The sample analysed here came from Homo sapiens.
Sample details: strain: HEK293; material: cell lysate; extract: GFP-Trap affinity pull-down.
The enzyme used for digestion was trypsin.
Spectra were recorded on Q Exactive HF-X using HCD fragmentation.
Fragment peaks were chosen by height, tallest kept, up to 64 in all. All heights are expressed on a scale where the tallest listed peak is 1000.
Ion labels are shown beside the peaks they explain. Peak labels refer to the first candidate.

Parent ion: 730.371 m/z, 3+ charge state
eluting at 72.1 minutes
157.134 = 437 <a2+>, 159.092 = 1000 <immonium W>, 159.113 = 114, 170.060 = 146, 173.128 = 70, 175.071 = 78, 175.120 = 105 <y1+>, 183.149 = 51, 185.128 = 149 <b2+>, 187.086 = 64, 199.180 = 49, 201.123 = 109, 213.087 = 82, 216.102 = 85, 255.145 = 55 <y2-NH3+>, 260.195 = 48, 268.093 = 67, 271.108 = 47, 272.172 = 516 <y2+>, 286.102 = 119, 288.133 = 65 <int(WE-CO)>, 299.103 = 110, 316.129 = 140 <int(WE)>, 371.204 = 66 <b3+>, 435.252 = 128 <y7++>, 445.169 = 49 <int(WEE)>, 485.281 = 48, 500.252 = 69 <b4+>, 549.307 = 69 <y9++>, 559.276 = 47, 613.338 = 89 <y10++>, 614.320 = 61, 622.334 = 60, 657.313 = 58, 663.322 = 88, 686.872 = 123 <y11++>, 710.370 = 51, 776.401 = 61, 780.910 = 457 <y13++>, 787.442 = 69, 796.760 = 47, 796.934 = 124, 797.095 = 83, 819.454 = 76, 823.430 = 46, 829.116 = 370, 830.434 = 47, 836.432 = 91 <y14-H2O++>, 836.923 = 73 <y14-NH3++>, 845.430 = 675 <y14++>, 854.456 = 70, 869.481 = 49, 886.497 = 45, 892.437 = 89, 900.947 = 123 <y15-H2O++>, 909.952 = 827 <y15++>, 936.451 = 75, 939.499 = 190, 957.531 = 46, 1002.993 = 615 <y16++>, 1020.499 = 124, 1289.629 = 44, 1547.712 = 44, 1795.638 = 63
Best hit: ALWEETSFQLDRLQAEPR (0.99)
PTMs: none | Intensity explained: 63% | From protein: Phosphoribosylformylglycinamidine synthase (PFAS, O15067) | Location: 1009-1026 | Protein's organism: Homo sapiens | Measured neutral mass: 2188.091 Da | Order taken from the database: A1-L2, T6-S7, L10-D11, R12-E16